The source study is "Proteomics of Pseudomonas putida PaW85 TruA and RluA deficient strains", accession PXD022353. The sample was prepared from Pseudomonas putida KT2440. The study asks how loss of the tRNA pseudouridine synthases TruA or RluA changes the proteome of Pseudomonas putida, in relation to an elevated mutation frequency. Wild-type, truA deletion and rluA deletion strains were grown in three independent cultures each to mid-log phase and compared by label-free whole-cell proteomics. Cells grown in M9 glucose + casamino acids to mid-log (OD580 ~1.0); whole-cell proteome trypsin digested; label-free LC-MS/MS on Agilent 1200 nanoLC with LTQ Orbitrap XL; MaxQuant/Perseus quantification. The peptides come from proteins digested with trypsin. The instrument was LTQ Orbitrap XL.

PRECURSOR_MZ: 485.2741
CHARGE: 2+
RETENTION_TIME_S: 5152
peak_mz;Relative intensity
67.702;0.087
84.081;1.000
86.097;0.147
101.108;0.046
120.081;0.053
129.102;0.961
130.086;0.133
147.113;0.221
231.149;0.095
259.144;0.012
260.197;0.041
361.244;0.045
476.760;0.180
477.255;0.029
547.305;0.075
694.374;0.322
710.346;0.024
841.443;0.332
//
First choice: KFFGETIK (confident)
Theoretical neutral mass: 968.5331 Da | Precursor error: +0.5 ppm | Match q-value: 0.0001 | Protein match: Fructose-1,6-bisphosphate aldolase (fba, Q88D67) | Residues: 303-310 | Species: Pseudomonas putida | Measured neutral mass: 968.534 Da | Order taken from the database: G4-E5
Fragment matches: K-NH3 immonium (84.081) | y1-H2O (129.102) | y7 (841.443) | y6 (694.374) | y1 (147.113) | precursor-NH3++ (476.760) | L/I immonium (86.097) | y1-NH3 (130.086) | y5 (547.305) | F immonium (120.081) | a1 (101.108) | y3 (361.244) | y2 (260.197) | b6 (710.346) | b2-NH3 (259.144)